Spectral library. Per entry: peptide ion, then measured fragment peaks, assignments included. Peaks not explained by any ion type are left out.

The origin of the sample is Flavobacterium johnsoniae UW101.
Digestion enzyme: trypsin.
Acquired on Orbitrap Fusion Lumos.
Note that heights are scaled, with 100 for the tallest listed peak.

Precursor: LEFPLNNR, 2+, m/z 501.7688
[
'102.0541': 3 immonium E
'120.0798': 24 immonium F
'175.1179': 5 y1
'183.1481': 4 int PL-CO
'211.1427': 3 int PL
'215.1377': 46 a2
'217.1323': 6 int FP-CO
'243.1327': 53 b2
'245.1274': 3 int FP
'272.1339': 1 y2-NH3
'289.1602': 2 y2
'307.1731': 35 y5++
'325.1854': 2 int PLN
'380.7067': 8 y6++
'386.1758': 2 y3-NH3
'403.2025': 12 y3
'499.2595': 1 y4-NH3
'516.2857': 18 y4
'596.3120': 7 y5-NH3
'613.3378': 100 y5
'743.3810': 5 y6-NH3
'760.4048': 55 y6
'871.4375': 3 y7-H2O
'889.4464': 10 y7
]
Assignment confidence: 0.99

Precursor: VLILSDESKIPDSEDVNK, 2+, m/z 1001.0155
[
'185.1637': 41 a2
'199.1793': 14 int LI-CO
'213.1586': 97 b2
'216.1330': 11 int SK
'227.1742': 14 int LI
'244.1280': 9 y2-NH3
'261.1542': 32 y2
'326.2421': 38 b3
'332.1071': 16 int SDE
'360.2220': 12 y3
'419.1390': 8 int SDES
'429.1590': 8 int PDSE
'445.1901': 7 int LSDE
'475.2482': 12 y4
'544.1850': 30 int PDSED
'643.2523': 14 int PDSEDV
'691.3204': 22 y6
'755.3875': 8 b14-NH3++
'885.3869': 9 y8-H2O
'886.3738': 11 y8-NH3
'903.3977': 100 y8
'1016.4802': 18 y9
'1080.6195': 7 b10-H2O
'1098.6295': 17 b10
'1144.5750': 7 y10
'1231.6022': 11 y11
'1562.7003': 12 y14
'1675.7823': 6 y15
]
Assignment confidence: 0.99

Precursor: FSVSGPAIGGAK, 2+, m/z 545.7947
[
'120.0798': 54 immonium F
'129.1013': 7 y1-H2O
'147.1118': 5 y1
'159.1117': 12 int SV-CO
'187.1067': 10 int SV
'207.1116': 32 a2
'217.0959': 18 b2-H2O
'226.1174': 4 int GPA
'235.1065': 29 b2
'274.1382': 3 int SVS
'275.1700': 5 y3
'307.1857': 5 y7++
'313.1492': 10 int SGPA
'316.1641': 13 b3-H2O
'332.1913': 31 y4
'335.6962': 3 y8++
'445.2745': 13 y5
'516.3111': 4 y6
'613.3631': 27 y7
'670.3845': 42 y8
'739.4044': 4 y9-H2O
'757.4153': 100 y9
'856.4831': 30 y10
'943.5139': 17 y11
]
Assignment confidence: 0.99

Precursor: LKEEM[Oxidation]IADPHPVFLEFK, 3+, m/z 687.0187
[
'169.1325': 7 int PV-CO
'197.1274': 8 int PV
'207.1229': 20 int PH-CO
'235.1178': 75 int PH
'242.1853': 7 b2
'261.1585': 4 int FL
'277.0837': 4 int EM[Oxidation]
'294.1800': 22 y2
'344.1952': 14 int PVF
'371.2268': 6 b3
'388.1154': 13 int EEM[Oxidation]-H2O
'390.2001': 6 int FLE
'405.2115': 5 y3-H2O
'406.1259': 8 int EEM[Oxidation]
'423.2215': 5 y3
'457.2786': 7 int PVFL
'500.2703': 4 b4
'508.7790': 7 y8++
'536.3052': 6 y4
'557.3052': 8 y9++
'578.3051': 4 int PHPVF
'583.3047': 5 b5-CH4SO
'586.3204': 17 int PVFLE
'647.3040': 5 b5
'683.3723': 14 y5
'691.3887': 4 int PHPVFL
'733.3882': 8 int PVFLEF
'760.3864': 4 b6
'782.4393': 4 y6
'879.4913': 100 y7
'882.4512': 15 b8-CH4SO
'946.4479': 30 b8
'1113.6002': 12 y9
]
Assignment confidence: 0.99